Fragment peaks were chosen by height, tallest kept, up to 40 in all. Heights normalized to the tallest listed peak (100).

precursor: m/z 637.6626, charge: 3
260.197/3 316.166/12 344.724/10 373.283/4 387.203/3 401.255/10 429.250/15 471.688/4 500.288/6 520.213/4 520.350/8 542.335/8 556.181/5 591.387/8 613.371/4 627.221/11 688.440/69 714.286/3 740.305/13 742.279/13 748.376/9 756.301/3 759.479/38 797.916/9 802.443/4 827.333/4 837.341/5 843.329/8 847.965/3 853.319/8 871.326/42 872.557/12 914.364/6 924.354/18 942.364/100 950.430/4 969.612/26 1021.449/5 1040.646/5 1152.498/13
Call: DSLC[+57.0215]EHEAPLAPAFIIK, high, 99%
Elemental formula: C86H135N21O26S
Precursor mass error: +2.7 ppm
Share of listed intensity explained: 83%
Backbone bonds with an ion: 10 of 16
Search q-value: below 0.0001
Source protein: SAG-related sequence SRS48K (TGVEG_207010, V4ZFX7)
Species: Toxoplasma gondii
Precursor neutral mass: 1909.966 Da
Order taken from the database: D1-H6, I16-K17
Marked peaks:
260.20,y2
316.17,PAF internal
344.72,y6^2
373.28,y3
387.20,APAF internal
429.25,PAFI internal
471.69,b8^2
520.21,b9^2
520.35,y4
542.34,PAFII internal
556.18,C[+57.0215]EHE internal
591.39,y5
688.44,y6
714.29,a6
742.28,b6
759.48,y7
843.33,a7
853.32,b7-H2O
871.33,b7
872.56,y8
914.36,a8
924.35,b8-H2O
942.36,b8
969.61,y9
1040.65,y10
1152.50,b10

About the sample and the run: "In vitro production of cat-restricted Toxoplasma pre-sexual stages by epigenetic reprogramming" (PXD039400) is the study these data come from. The study's record names Homo sapiens and Toxoplasma gondii RH. Sample details: strain: RH AP2XII-1 mAID / AP2XI-2 mAID; material: infected human foreskin fibroblast cells; genotype: AP2XII-1 and AP2XI-2 conditional double knockdown (auxin-inducible degron); treatment: indole-3-acetic acid (AP2 depletion); time: 48 h; medium: DMEM with 10% fetal bovine serum. Peptides were generated by digestion with trypsin. Acquired on Q Exactive HF.